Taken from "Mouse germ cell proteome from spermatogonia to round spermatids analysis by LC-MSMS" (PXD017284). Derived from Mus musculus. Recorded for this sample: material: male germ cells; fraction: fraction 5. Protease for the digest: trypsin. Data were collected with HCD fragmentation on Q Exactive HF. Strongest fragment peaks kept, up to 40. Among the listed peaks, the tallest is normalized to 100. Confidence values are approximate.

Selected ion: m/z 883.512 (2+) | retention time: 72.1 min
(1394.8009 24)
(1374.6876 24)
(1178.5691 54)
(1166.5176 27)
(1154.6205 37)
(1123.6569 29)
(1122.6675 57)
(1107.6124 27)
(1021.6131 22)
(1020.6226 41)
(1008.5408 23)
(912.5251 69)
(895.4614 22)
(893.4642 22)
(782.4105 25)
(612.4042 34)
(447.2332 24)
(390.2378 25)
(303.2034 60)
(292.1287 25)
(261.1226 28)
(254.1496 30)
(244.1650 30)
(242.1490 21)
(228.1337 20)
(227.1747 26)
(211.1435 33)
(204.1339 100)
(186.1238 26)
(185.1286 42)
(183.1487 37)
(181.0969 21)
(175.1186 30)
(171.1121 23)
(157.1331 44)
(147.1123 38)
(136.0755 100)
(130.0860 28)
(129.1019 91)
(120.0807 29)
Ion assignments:
y1	147.1123
y2	204.1339
y3	303.2034
y6	612.4042
y10	1020.6226
b2	185.1286
b11	1154.6205
y1-H2O	129.1019
y1-NH3	130.0860
y2-H2O	186.1238
b3-H2O	254.1496
a2	157.1331
a3	244.1650
imm(Y)	136.0755
ID: ALSTPYIHSLAPLVVGK
Probability correct: 90%
PTMs: none
Calculated mass: 1765.0138 Da
Protein's organism: Mus musculus
Stretches of unproven order: A1-L2, S3-I7, H8-A11, P12-V14